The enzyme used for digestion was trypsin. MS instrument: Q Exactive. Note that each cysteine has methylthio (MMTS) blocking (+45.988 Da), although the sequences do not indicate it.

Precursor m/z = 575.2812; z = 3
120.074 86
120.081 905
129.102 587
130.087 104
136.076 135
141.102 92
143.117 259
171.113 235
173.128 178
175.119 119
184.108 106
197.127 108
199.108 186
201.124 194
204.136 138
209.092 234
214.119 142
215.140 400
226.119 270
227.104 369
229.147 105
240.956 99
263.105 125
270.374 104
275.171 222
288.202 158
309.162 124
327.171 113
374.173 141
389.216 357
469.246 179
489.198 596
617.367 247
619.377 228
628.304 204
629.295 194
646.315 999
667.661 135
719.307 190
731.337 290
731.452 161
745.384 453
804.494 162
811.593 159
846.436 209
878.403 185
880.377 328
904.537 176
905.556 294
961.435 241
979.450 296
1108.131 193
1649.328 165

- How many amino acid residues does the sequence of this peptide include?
  The peptide has 15 residues.

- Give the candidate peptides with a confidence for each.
  NKPEFDFTVEQNAGK
Confidence: high, 99%
Could also be: none found

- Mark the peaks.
  646.315: y6 | 120.081: Imm-F | 489.198: int PEFD | 129.102: y1-H2O | 745.384: y7 | 227.104: int PE | 389.216: y4 | 979.450: b8 | 731.337: b6 | 226.119: b2-NH3 | 961.435: b8-H2O | 209.092: int PE-H2O | 275.171: y3 | 846.436: y8 | 628.304: y11++ | 629.295: y6-NH3 | 201.124: int TV | 199.108: int PE-CO | 878.403: b7 | 469.246: b4 | 173.128: int TV-CO | 374.173: int PEF | 204.136: y2 | 263.105: int FD | 130.087: y1-NH3

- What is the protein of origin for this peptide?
  LOW QUALITY PROTEIN: apolipophorins-like (LOC103505251, A0A3Q0IJI9), residues 1611 to 1625.

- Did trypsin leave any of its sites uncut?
  It has none.